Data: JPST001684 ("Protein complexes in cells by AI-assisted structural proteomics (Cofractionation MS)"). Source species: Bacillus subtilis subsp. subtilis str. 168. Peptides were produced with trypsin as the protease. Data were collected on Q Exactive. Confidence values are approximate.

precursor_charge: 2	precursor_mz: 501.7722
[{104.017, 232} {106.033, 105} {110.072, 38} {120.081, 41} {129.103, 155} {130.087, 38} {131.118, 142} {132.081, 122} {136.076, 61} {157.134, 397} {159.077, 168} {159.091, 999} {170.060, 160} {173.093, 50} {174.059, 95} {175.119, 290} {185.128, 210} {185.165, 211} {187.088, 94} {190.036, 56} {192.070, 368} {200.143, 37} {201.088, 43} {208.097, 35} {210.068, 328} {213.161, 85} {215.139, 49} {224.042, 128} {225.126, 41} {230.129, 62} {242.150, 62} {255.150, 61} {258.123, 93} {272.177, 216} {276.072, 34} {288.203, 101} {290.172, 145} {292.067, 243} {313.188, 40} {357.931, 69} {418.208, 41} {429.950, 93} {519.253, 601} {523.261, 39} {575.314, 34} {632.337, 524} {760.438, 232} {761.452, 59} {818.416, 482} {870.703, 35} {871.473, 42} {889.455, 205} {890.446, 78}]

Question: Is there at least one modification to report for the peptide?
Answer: Negative.

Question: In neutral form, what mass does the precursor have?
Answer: Applying (m/z − 1.00728) × 2 yields 1001.530 Da.

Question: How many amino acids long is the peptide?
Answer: It has 8 residues.

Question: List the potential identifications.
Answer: IAWITNER (prob. 99%)

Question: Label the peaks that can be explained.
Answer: 159.091 (imm(W)) | 519.253 (y(4)) | 632.337 (y(5)) | 818.416 (y(6)) | 157.134 (a(2)) | 175.119 (y(1)) | 185.128 (b(2)) | 889.455 (y(7)) | 258.123 (internal AW) | 230.129 (internal AW-CO) | 215.139 (internal IT) | 418.208 (y(3))

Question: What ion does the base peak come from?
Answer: Ion: imm(W). m/z: 159.091. Corresponds to the immonium ion of tryptophan.

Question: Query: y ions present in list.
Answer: y1, y3, y4, y5, y6 and y7.